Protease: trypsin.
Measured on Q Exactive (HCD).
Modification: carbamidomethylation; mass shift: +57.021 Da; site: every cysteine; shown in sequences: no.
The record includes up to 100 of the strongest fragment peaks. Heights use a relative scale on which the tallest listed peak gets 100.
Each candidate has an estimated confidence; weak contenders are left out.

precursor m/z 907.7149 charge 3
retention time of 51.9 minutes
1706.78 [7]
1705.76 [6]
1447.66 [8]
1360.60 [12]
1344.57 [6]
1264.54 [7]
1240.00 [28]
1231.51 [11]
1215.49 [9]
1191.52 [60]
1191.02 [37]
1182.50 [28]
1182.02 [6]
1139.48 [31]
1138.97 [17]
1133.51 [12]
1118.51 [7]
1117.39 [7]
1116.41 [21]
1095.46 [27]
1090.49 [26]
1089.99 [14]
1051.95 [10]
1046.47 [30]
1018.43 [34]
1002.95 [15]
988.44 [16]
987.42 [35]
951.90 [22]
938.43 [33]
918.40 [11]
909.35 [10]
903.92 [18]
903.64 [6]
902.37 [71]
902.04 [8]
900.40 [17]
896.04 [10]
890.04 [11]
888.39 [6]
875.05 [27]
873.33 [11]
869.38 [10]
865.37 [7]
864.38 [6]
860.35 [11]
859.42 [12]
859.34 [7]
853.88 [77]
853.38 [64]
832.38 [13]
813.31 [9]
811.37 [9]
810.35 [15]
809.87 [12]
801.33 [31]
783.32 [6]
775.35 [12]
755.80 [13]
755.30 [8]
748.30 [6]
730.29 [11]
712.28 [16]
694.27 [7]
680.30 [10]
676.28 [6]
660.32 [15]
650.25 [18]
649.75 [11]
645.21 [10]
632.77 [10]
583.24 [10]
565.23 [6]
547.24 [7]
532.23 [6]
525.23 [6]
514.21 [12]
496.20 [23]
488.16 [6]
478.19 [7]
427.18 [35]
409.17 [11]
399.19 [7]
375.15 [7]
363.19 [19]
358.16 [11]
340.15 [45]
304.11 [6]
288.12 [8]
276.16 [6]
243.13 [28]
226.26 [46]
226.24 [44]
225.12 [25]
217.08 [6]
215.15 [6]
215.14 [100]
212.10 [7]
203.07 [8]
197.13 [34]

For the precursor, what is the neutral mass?
First m/z − 1.00728, then × 3: 2720.123 Da.

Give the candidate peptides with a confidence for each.
ELDSSSEAVSGNSDKVGADDLS[Phospho]DSEK
P(correct): 98%

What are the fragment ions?
203.07,int DS
215.14,a2
217.08,int SE
225.12,b2-H2O
243.13,b2
276.16,y2
288.12,int SEA
304.11,int SSE
340.15,b3-H2O
358.16,b3
363.19,y3
375.15,int SSEA
427.18,b4-H2O
514.21,b5-H2O
532.23,b5
547.24,y5-H3PO4
645.21,y5
660.32,y6-H3PO4
730.29,b7-H2O
748.30,b7
775.35,y7-H3PO4
801.33,b8-H2O
809.87,y16-H3PO4(2+)
853.38,y17-H3PO4(2+)
853.88,y17-H3PO4(2+)+i
873.33,y7
875.05,precursor-H3PO4(3+)
900.40,b9-H2O
902.04,precursor-NH3(3+)
902.37,y17(2+)
918.40,b9
938.43,y19-H3PO4(2+)
951.90,y18(2+)
987.42,y19(2+)
1002.95,y20-H3PO4(2+)
1018.43,y10-H3PO4
1046.47,y21-H3PO4(2+)
1051.95,y20(2+)
1089.99,y22-H3PO4(2+)
1090.49,y22-H3PO4(2+)+i
1095.46,y21(2+)
1116.41,y10
1133.51,y23-H3PO4(2+)
1138.97,y22(2+)
1139.48,y22(2+)+i
1182.50,y23(2+)
1191.02,y24-H3PO4(2+)
1191.52,y24-H3PO4(2+)+i
1215.49,y11
1240.00,y24(2+)
1447.66,y14-H3PO4
1705.76,y17-H3PO4

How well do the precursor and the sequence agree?
Against the calculated m/z of 907.7135, the error is +1.6 ppm.